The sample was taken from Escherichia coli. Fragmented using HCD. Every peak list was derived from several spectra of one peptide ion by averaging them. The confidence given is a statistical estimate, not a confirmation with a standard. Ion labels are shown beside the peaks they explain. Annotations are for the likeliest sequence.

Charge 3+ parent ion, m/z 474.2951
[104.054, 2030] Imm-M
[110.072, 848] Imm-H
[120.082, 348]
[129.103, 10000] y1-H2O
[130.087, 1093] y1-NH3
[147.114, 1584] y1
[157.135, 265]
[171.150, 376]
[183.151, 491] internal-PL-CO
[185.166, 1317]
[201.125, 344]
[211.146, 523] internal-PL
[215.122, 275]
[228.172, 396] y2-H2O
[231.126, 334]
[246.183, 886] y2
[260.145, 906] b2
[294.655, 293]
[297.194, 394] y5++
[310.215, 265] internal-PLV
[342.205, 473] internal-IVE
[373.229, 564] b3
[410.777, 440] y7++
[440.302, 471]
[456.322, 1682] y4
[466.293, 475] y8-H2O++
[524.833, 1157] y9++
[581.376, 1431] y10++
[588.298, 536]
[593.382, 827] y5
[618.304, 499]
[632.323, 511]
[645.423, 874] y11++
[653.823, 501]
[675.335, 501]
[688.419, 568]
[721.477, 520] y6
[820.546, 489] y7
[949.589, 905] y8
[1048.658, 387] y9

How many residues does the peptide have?
12 residues.

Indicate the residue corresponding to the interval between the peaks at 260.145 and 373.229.
Observed difference: 113.084. Matching residue: leucine or isoleucine (L/I). Residue mass: 113.084.

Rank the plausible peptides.
MKIVEVKHPLVK (0.99)

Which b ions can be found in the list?
b2 and b3.

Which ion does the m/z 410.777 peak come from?
mz=410.777; ion=y7++; description=the last 7 residues (VKHPLVK), charge 2+

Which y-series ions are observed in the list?
y1, y2, y4, y5, y6, y7, y8, y9, y10 and y11.

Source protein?
Uracil phosphoribosyltransferase (upp, P0A8F0), residues 1 to 12.